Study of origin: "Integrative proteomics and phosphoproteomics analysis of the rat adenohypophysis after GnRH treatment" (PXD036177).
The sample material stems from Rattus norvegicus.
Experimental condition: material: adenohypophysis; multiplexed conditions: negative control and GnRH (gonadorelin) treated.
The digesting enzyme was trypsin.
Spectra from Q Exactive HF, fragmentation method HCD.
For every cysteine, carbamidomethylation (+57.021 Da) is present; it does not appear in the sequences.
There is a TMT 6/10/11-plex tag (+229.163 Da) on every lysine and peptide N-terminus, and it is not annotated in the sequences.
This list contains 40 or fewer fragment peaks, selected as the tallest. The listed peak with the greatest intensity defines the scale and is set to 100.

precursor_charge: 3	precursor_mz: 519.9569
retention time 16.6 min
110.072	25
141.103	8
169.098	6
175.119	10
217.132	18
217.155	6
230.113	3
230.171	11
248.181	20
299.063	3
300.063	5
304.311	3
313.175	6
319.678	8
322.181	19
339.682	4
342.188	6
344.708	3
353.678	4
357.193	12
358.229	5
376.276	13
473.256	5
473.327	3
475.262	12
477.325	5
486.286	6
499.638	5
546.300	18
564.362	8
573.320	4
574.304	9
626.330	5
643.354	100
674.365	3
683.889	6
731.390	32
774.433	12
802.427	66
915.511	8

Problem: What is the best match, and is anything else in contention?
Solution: QQSTGAIPATQAR, 0.99

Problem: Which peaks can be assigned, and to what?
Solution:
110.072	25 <?>
141.103	8 <int(PA-CO)>
169.098	6 <int(PA)>
175.119	10 <y1>
217.132	18 <?>
217.155	6 <?>
230.113	3 <int(TQ)>
230.171	11 <cleaved tag>
248.181	20 <?>
299.063	3 <?>
300.063	5 <?>
304.311	3 <?>
313.175	6 <y6-H2O++>
319.678	8 <?>
322.181	19 <y6++>
339.682	4 <?>
342.188	6 <?>
344.708	3 <?>
353.678	4 <?>
357.193	12 <y3-NH3>
358.229	5 <b1>
376.276	13 <?>
473.256	5 <?>
473.327	3 <?>
475.262	12 <y4>
477.325	5 <?>
486.286	6 <b2>
499.638	5 <?>
546.300	18 <y5>
564.362	8 <?>
573.320	4 <b3>
574.304	9 <?>
626.330	5 <y6-NH3>
643.354	100 <y6>
674.365	3 <b4>
683.889	6 <?>
731.390	32 <b5>
774.433	12 <a6>
802.427	66 <b6>
915.511	8 <b7>

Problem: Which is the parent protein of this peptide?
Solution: Target of myb1 homolog (Chicken) (Tom1, Q5XI21), residues 403 to 415.

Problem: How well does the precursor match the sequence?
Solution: With a calculated m/z of 519.9564, the error comes to +1.0 ppm.

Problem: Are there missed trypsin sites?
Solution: It has none.